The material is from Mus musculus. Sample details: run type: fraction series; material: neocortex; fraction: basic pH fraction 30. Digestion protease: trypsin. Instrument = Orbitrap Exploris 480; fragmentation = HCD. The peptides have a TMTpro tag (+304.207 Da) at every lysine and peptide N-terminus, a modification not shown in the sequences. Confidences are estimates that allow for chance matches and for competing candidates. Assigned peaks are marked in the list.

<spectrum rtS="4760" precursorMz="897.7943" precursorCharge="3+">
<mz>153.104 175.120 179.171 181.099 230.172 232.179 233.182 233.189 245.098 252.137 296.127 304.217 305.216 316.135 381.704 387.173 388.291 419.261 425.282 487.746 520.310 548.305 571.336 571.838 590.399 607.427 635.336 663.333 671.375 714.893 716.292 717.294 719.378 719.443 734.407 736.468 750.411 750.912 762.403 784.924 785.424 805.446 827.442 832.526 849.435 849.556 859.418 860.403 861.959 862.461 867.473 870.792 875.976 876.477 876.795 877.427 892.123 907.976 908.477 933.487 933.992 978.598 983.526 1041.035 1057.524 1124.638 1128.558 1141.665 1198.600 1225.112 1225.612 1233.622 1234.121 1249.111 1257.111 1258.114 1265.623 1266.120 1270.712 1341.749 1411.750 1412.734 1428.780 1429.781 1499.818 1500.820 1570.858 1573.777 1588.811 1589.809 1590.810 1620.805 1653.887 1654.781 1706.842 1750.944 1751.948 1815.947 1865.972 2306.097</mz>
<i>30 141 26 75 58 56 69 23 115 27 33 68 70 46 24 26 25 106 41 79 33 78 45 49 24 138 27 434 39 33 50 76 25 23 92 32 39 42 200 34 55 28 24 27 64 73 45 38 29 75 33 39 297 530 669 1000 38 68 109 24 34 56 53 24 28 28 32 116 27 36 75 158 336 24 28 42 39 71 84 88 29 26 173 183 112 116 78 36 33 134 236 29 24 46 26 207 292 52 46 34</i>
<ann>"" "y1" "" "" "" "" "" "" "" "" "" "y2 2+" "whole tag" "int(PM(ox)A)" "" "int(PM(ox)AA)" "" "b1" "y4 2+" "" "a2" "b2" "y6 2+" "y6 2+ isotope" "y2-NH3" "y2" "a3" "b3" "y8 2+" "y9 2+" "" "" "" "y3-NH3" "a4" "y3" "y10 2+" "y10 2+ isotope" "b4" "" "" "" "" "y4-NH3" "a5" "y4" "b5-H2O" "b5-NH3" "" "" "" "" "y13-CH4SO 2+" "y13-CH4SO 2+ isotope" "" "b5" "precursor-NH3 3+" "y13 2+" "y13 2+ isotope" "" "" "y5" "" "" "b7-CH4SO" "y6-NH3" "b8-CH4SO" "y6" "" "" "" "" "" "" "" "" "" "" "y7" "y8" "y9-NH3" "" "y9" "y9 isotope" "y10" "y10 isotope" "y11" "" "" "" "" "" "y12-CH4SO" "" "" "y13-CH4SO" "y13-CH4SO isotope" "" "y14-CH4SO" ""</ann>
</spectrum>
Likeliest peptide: NEDVDPM(ox)AASAEYELEKR - 99%
Modified residues: oxidation on M7
Formula: C102[13C]14H185N25[15N]4O41S
Calculated mass: 2690.3355 Da
Mass error: +9.5 ppm
Share of listed intensity explained: 63%
Bond coverage: 16 of 17
Species: Mus musculus
Order taken from the database: P6-M7